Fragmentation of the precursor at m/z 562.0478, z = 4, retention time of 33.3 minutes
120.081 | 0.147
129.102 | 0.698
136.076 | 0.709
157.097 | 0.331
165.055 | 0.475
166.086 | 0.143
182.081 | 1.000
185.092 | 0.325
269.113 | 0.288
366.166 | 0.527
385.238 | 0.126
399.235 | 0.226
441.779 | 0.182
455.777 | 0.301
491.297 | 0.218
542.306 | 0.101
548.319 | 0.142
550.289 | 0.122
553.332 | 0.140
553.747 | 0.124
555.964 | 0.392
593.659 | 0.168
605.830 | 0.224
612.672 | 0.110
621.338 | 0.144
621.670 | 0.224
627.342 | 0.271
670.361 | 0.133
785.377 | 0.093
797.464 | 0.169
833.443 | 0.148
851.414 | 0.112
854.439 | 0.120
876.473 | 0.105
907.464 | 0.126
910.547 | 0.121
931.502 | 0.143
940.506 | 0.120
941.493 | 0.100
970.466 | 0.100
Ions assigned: [(182.081, "y1"), (136.076, "immonium Y"), (366.166, "y3"), (555.964, "b15^3"), (157.097, "internal PS-28"), (185.092, "internal PS"), (455.777, "b8^2"), (269.113, "y2"), (627.342, "b17^3"), (399.235, "b7^2"), (605.830, "b11^2"), (491.297, "b9^2"), (797.464, "b7"), (593.659, "b16^3"), (833.443, "b15^2"), (931.502, "b17-18^2"), (548.319, "b10^2"), (907.464, "y8"), (910.547, "b8"), (940.506, "b17^2")]
Sequence: KNGRVEIIANDQGNRITPSY (99%)
Modifications: none
Formula: C95H157N31O32
Bond coverage: 11 of 19
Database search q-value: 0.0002
Protein match: Endoplasmic reticulum chaperone BiP (HSPA5, P11021)
Protein positions: 46-65
Organism: Homo sapiens
Neutral mass: 2244.162 Da

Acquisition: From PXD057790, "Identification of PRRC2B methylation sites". The sample was taken from Homo sapiens. The sample: strain: HEK 293T; extract: chymotrypsin digest. Digested with chymotrypsin. The instrument in this experiment was Q Exactive; ions were fragmented by HCD.